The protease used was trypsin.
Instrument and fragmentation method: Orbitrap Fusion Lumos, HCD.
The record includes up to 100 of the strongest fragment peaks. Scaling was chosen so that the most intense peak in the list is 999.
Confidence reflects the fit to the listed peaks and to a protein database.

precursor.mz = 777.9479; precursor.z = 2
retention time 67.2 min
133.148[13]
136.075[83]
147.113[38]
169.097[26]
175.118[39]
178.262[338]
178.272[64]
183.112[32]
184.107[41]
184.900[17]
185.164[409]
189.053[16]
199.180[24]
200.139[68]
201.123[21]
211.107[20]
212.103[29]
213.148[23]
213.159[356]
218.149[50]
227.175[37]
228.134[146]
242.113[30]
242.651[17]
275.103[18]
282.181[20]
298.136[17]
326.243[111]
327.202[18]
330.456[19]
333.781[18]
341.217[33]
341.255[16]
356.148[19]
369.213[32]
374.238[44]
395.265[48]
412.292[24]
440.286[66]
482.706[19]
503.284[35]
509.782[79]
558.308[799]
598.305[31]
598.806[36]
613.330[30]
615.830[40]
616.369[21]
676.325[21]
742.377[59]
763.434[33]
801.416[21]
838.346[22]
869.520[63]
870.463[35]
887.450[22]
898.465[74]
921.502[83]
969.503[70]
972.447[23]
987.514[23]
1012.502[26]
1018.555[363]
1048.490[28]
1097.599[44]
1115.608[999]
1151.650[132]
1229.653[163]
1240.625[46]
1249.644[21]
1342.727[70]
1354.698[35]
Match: VILNPPGTFLEGVAK
Reliability: 0.99
PTMs: none | Calculated mass: 1553.8817 Da | Explained intensity: 70% | Cleavages seen: 11 of 14 | Protein: NADH dehydrogenase [ubiquinone] 1 alpha subcomplex subunit 11 (NDUFA11, A0A0A0MU92) | Position in protein: 41-55 | Residues the ladder does not order: V1-I2, G7-T8, G12-V13
Peak annotations:
* 147.11 = y1
* 184.11 = internal NP-CO
* 185.16 = a2
* 199.18 = internal IL-CO
* 200.14 = y2-H2O
* 201.12 = y2-NH3
* 212.10 = internal NP
* 213.16 = b2
* 218.15 = y2
* 227.18 = internal IL
* 228.13 = internal LN
* 326.24 = b3
* 341.22 = internal ILN
* 374.24 = y4
* 412.29 = a4
* 440.29 = b4
* 503.28 = y5
* 509.78 = y10++
* 558.31 = y11++
* 613.33 = internal PPGTFL
* 616.37 = y6
* 763.43 = y7
* 921.50 = y9
* 1018.56 = y10
* 1097.60 = y11-H2O
* 1115.61 = y11
* 1229.65 = y12
* 1342.73 = y13